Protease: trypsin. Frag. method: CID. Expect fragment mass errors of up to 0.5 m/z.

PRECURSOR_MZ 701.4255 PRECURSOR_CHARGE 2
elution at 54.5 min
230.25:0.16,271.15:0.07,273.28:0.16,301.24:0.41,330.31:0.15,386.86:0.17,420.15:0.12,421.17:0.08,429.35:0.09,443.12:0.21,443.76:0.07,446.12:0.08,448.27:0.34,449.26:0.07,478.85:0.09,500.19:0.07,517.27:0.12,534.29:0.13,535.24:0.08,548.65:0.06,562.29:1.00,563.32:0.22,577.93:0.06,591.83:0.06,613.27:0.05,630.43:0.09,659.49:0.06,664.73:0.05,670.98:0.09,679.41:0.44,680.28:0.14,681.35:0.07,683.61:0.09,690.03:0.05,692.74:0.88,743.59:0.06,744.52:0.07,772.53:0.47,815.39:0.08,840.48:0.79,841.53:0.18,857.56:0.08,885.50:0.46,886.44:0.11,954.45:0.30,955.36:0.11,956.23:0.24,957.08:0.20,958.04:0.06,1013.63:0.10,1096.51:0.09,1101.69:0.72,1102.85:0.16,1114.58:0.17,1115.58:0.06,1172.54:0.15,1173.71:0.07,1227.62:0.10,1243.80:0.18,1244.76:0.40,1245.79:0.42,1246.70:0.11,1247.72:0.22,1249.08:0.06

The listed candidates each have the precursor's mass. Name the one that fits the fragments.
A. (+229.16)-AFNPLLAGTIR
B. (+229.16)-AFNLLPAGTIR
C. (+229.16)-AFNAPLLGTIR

A, that is, (+229.16)-AFNPLLAGTIR. Matched ions (b and y): 18 for A, 14 for B and 12 for C.

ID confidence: very strong, 99%
Explained peaks:
ion	m/z
y2-17	271.15
a1	273.28
b1	301.24
a2	420.15
y4-17	429.35
y4	446.12
b2	448.27
b2 13C	449.26
y5-17	500.19
y5	517.27
a3	534.29
b3	562.29
b3 13C	563.32
y6-17	613.27
y6	630.43
b4	659.49
p-18^2	692.74
y7	743.59
a5	744.52
b5	772.53
y8	840.48
y8 13C	841.53
a6	857.56
b6	885.50
b6 13C	886.44
y9	954.45
y9 13C	955.36
b8	1013.63
b9-18	1096.51
y10	1101.69
y10 13C	1102.85
b9	1114.58
b9 13C	1115.58
b10	1227.62